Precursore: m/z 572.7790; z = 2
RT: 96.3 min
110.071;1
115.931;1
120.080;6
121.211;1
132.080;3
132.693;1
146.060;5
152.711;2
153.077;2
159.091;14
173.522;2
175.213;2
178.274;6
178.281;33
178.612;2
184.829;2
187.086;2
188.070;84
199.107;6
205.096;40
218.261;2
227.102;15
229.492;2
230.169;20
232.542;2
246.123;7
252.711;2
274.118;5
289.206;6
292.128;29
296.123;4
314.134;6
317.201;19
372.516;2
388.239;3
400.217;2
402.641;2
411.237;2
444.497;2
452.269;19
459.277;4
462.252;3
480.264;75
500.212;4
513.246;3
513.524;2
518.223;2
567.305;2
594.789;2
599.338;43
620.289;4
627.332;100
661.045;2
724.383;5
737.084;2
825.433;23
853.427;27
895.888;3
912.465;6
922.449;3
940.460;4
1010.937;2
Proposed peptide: [+229.1629]-SYFPESW
Estimated confidence: confident
Modified residues: a TMT 6/10/11-plex tag on the N-terminus
Molecular formula: C53[13C]4H74N9[15N]O15
Monoisotopic mass: 1143.5440 Da
Explained intensity: 71%
Bond coverage: 6 of 6
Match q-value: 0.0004
Fragment assignments: [(120.080, "immonium F"), (159.091, "immonium W"), (187.086, "y1-H2O"), (199.107, "internal PE-CO"), (205.096, "y1"), (227.102, "internal PE"), (230.169, "cleaved tag"), (274.118, "y2-H2O"), (289.206, "a1"), (292.128, "y2"), (296.123, "internal PES-H2O"), (314.134, "internal PES"), (317.201, "b1"), (452.269, "a2"), (462.252, "b2-H2O"), (480.264, "b2"), (500.212, "y4-H2O"), (518.223, "y4"), (599.338, "a3"), (627.332, "b3"), (724.383, "b4"), (825.433, "a5"), (853.427, "b5"), (912.465, "a6"), (922.449, "b6-H2O"), (940.460, "b6")]

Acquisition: Species in the dataset: Canis lupus familiaris and Angiostrongylus vasorum. Experimental condition: material: serum; health: healthy; tmt channels: Angiostrongylus vasorum ESP-treated and PBS control, 5 dogs each; extract: post-polymer N-terminal peptides (TAILS). The proteins had been digested by trypsin. Acquired on Orbitrap Fusion Lumos with HCD.